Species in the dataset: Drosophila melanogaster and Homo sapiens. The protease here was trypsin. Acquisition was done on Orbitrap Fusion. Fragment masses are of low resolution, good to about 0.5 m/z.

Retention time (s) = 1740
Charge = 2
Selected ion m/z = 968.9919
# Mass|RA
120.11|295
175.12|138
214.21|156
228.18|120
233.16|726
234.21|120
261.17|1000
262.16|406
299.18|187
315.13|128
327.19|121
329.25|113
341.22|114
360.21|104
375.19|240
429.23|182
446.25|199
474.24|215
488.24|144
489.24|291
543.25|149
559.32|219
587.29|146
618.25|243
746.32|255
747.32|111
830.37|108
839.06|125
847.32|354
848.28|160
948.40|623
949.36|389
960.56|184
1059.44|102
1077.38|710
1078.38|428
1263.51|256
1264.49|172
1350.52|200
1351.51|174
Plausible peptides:
  LFVGGLSWETTQENLSR, probability 99%
Mods: none; Molecular formula: C86H133N23O28; Calculated monoisotopic mass: 1935.9690 Da; Matched intensity: 79%; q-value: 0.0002; Neutral mass: 1935.969 Da; Residues the ladder does not order: L1-F2, L15-S16
Peaks accounted for: 175.12 (y1), 375.19 (y3), 489.24 (y4), 618.25 (y5), 746.32 (y6), 847.32 (y7), 948.40 (y8), 1077.38 (y9), 1263.51 (y10), 1350.52 (y11), 839.06 (y15++), 261.17 (b2), 360.21 (b3), 474.24 (b5), 587.29 (b6), 830.37 (y7-NH3), 1059.44 (y9-H2O), 233.16 (a2), 446.25 (a5), 559.32 (a6), 120.11 (Imm-F), 747.32 (y6 isotope), 848.28 (y7 isotope), 949.36 (y8 isotope), 1078.38 (y9 isotope), 1264.49 (y10 isotope), 1351.51 (y11 isotope)